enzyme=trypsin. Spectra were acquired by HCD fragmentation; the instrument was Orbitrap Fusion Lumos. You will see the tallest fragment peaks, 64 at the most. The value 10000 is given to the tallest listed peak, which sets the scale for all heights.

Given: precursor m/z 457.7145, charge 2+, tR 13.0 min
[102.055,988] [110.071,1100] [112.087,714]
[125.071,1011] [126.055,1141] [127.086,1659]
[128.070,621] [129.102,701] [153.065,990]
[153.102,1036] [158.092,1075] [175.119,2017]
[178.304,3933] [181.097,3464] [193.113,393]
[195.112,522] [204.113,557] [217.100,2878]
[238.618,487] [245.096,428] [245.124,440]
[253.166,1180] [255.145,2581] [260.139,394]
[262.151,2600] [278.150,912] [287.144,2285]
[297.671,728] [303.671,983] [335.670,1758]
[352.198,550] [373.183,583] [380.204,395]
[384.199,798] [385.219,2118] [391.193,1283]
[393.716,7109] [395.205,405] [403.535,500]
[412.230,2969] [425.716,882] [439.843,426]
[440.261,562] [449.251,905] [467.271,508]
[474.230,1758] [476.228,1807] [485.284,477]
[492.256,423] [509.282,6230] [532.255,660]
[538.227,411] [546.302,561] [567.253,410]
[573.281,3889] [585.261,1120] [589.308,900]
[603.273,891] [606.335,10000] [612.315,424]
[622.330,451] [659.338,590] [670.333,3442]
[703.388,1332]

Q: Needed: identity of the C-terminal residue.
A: Arginine, symbol R.

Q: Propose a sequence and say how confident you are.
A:
1. M(+15.99)PPPPM(+15.99)GR, 0.99

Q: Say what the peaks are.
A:
* 175.119 = y1
* 476.228 = y4
* 238.618 = y4(2+)
* 573.281 = y5
* 287.144 = y5(2+)
* 670.333 = y6
* 335.670 = y6(2+)
* 384.199 = y7(2+)
* 245.096 = b2
* 158.092 = y1-NH3
* 412.230 = y4-CH4SO
* 509.282 = y5-CH4SO
* 255.145 = y5-CH4SO(2+)
* 606.335 = y6-CH4SO
* 303.671 = y6-CH4SO(2+)
* 703.388 = y7-CH4SO
* 352.198 = y7-CH4SO(2+)
* 181.097 = b2-CH4SO
* 278.150 = b3-CH4SO
* 217.100 = a2
* 425.716 = p-CH4SO(2+)
* 112.087 = immonium R-NH3

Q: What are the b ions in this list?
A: b2.

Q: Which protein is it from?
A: RRM domain-containing protein (O3P69_016372, A0AAW0TDX0), residues 194 to 201.